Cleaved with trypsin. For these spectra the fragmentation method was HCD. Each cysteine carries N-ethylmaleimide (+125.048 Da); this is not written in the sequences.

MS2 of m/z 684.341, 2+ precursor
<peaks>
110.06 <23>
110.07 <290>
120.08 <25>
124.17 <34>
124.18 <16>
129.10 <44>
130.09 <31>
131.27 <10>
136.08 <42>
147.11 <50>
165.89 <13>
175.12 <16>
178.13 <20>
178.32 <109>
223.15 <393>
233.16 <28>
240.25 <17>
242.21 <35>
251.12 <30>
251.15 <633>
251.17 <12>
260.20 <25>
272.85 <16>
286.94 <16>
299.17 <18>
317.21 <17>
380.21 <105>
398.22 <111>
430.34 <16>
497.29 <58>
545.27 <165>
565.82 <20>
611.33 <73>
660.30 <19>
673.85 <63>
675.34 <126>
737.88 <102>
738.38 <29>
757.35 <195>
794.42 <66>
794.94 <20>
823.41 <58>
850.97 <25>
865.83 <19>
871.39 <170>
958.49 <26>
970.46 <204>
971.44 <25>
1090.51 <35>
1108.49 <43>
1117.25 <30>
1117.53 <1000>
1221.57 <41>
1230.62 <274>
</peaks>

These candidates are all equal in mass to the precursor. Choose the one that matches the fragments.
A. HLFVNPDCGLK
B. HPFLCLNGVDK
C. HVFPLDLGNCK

A
The matched b and y ions number 17 for A, 3 for B and 3 for C.

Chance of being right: 99%
Marked peaks: 1117.53 y9+; 251.15 b2+; 223.15 a2+; 110.07 imm. H; 1230.62 y10+; 970.46 y8+; 757.35 y6+; 871.39 y7+; 545.27 y4+; 675.34 parent-H2O++; 398.22 b3+; 380.21 b3-H2O+; 611.33 b5+; 497.29 b4+; 823.41 b7+; 147.11 y1+; 129.10 y1-H2O+; 1108.49 b9+; 1221.57 b10+; 130.09 y1-NH3+; 120.08 imm. F; 260.20 y2+; 660.30 y5+; 317.21 y3+